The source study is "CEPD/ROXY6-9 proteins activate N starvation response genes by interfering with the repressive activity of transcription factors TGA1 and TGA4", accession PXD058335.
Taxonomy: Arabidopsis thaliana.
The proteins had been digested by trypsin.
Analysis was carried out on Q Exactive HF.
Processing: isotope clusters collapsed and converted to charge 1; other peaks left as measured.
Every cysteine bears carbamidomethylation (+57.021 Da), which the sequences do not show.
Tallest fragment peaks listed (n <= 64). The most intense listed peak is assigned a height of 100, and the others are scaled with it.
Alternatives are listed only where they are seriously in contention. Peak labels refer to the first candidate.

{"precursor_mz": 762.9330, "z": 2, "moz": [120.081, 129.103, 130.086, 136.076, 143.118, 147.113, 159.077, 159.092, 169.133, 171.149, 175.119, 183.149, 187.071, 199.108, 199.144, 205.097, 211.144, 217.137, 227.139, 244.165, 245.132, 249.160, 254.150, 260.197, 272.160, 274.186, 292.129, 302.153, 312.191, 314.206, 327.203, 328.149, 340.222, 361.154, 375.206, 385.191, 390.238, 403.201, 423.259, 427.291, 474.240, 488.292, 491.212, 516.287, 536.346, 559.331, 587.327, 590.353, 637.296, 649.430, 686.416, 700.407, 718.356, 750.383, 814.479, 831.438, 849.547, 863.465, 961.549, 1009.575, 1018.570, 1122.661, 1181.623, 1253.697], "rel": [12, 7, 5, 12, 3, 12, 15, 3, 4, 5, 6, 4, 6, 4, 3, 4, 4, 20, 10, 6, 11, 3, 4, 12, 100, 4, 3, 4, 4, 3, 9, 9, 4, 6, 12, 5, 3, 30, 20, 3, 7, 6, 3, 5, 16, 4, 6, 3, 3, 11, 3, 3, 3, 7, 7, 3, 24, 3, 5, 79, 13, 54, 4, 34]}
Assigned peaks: 272.160 b3+ | 1009.575 y8+ | 1122.661 y9+ | 1253.697 y10+ | 403.201 b4+ | 849.547 y7+ | 217.137 int LM-CO | 423.259 y3+ | 536.346 y4+ | 159.077 b2+ | 147.113 y1+ | 260.197 y2+ | 136.076 imm. Y | 375.206 a4+ | 649.430 y5+ | 245.132 int LM | 474.240 int ICSL | 129.103 y1-H2O+ | 488.292 a5+ | 361.154 int ICS | 244.165 a3+ | 516.287 b5+ | 130.086 y1-NH3+ | 385.191 b4-H2O+ | 302.153 int GLM | 254.150 b3-H2O+ | 314.206 int SLL | 427.291 int SLLL | 390.238 int LLY
Best hit: TGLMICSLLLYLK
Match probability: 99%
Modifications: only the fixed ones; Bonds covered: 10 of 12; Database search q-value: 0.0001; Precursor neutral mass: 1523.851 Da